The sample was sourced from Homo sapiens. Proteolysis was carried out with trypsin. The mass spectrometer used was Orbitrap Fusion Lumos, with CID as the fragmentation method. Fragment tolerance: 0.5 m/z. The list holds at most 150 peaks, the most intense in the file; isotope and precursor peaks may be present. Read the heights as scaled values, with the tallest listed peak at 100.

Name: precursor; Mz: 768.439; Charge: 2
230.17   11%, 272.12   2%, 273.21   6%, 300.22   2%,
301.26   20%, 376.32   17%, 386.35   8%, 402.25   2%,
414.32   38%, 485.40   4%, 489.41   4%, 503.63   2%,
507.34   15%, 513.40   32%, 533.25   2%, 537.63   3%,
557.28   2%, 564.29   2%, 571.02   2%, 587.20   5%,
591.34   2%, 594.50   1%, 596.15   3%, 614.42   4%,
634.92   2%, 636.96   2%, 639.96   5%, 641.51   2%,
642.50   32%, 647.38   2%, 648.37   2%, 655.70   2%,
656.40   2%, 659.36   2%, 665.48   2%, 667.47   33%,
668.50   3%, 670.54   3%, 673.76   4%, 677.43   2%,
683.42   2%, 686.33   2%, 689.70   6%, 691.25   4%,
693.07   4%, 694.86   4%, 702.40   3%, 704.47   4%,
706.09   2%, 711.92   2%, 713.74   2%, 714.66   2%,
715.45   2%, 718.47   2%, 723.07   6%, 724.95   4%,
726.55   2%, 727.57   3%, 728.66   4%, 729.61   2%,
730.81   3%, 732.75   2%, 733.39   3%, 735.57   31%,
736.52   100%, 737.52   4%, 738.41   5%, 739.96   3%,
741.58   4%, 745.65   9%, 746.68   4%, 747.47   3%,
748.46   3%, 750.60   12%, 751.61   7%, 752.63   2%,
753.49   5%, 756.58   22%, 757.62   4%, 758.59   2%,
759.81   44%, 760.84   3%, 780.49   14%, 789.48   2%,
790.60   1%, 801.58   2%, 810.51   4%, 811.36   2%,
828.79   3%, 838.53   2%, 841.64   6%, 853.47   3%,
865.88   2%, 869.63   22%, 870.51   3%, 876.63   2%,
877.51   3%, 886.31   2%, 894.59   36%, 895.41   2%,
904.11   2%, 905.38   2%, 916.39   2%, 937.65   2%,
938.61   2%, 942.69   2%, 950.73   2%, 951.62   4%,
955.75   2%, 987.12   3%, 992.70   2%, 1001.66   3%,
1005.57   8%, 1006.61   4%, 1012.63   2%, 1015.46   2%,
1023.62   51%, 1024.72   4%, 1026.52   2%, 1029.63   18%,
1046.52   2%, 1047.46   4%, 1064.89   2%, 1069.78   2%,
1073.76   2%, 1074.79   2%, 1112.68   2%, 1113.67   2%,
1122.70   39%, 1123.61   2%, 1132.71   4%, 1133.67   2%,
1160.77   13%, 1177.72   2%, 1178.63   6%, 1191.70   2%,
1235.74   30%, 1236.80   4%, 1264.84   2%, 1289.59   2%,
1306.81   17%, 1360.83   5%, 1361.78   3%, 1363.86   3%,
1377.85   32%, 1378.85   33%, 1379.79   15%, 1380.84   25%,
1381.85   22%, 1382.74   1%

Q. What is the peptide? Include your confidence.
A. [TMT6plex]-ALVENLC[Carbamidomethyl]MK[TMT6plex]
P(correct): 99%

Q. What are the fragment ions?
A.
376.32 → y1
507.34 → y2
667.47 → y3
780.49 → y4
894.59 → y5
1023.62 → y6
1122.70 → y7
1235.74 → y8
301.26 → b1
414.32 → b2
513.40 → b3
642.50 → b4
756.58 → b5
869.63 → b6
1029.63 → b7
1160.77 → b8
489.41 → y2-H2O
877.51 → y5-NH3
1005.57 → y6-H2O
738.41 → b5-H2O
273.21 → a1
386.35 → a2
485.40 → a3
841.64 → a6
1001.66 → a7
1132.71 → a8
759.81 → precursor-H2O 2+
668.50 → y3 iso1
757.62 → b5 iso1
870.51 → b6 iso1
895.41 → y5 iso1
1024.72 → y6 iso1
1123.61 → y7 iso1
1236.80 → y8 iso1